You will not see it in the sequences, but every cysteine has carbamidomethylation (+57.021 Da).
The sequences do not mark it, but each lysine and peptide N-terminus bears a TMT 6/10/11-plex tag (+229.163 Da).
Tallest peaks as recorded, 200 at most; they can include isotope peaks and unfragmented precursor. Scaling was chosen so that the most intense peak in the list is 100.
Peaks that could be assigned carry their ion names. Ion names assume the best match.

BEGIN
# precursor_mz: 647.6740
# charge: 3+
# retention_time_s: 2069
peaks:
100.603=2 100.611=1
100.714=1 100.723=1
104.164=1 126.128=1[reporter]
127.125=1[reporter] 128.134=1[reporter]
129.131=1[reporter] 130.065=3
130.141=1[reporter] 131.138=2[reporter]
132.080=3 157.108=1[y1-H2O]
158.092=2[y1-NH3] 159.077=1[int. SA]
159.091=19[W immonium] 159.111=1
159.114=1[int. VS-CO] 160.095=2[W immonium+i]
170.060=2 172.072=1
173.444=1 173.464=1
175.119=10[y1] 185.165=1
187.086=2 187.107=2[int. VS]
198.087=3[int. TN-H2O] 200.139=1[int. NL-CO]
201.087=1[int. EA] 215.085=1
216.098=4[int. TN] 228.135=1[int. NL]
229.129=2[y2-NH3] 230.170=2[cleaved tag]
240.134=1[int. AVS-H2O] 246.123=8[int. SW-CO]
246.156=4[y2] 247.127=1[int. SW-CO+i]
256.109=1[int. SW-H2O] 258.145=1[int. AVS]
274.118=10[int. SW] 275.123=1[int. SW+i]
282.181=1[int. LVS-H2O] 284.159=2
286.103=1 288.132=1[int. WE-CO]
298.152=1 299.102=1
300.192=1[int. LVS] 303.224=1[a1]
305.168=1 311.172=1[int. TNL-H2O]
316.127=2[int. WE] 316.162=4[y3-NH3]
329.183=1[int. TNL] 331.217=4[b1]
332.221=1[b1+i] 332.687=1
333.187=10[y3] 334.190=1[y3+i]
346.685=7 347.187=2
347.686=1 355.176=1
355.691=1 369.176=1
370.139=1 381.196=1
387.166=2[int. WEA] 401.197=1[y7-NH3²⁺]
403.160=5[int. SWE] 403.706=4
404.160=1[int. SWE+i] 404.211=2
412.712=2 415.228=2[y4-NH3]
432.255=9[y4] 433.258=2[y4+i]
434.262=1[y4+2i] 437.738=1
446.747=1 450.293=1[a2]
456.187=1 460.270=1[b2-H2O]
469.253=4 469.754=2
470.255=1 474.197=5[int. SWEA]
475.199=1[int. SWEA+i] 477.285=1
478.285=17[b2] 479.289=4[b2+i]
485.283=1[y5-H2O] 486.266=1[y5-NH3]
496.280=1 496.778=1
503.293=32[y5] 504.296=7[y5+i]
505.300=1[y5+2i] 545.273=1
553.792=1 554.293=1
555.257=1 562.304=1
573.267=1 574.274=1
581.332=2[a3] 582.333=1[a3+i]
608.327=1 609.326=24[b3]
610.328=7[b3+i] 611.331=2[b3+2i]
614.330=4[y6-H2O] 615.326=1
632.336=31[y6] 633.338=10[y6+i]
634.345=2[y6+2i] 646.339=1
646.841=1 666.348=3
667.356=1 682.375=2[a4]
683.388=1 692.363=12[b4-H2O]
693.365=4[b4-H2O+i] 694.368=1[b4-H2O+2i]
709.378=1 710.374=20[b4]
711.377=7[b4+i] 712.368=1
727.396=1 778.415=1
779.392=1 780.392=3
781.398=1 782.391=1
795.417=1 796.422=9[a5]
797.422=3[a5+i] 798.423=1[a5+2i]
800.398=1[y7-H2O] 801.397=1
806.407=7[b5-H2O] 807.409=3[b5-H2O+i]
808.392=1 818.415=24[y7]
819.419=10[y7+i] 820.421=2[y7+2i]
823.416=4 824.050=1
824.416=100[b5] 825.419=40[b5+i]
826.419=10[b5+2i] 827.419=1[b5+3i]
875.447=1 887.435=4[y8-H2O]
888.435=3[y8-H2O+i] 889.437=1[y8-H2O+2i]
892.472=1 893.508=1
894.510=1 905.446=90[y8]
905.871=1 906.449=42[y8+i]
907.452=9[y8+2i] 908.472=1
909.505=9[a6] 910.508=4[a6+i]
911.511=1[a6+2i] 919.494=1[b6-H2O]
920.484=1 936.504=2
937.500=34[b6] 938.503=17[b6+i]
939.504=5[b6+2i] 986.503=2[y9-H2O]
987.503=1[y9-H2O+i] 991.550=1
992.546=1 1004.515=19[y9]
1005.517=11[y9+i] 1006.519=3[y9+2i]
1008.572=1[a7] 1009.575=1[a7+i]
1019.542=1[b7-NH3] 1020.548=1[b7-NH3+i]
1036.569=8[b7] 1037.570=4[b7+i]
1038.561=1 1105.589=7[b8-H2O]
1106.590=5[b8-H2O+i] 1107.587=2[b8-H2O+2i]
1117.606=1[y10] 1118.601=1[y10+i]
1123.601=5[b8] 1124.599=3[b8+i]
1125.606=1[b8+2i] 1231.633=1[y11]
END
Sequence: TFMTNLVSWEAVSAR - firm
Mods: only the fixed ones
Chemical formula: C84[13C]4H138N21[15N]O25S
Theoretical neutral mass: 1940.0029 Da
Share of listed intensity explained: 89%
Bond coverage: 14 of 14
Stretches of unproven order: none

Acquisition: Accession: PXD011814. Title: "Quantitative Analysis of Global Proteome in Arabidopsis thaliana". The material is from Arabidopsis thaliana. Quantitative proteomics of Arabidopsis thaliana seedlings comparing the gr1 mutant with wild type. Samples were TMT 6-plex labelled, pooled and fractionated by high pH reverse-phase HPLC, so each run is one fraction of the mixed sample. The sample: material: seedling. Digestion: trypsin. Spectra were acquired by HCD fragmentation; the instrument was Q Exactive.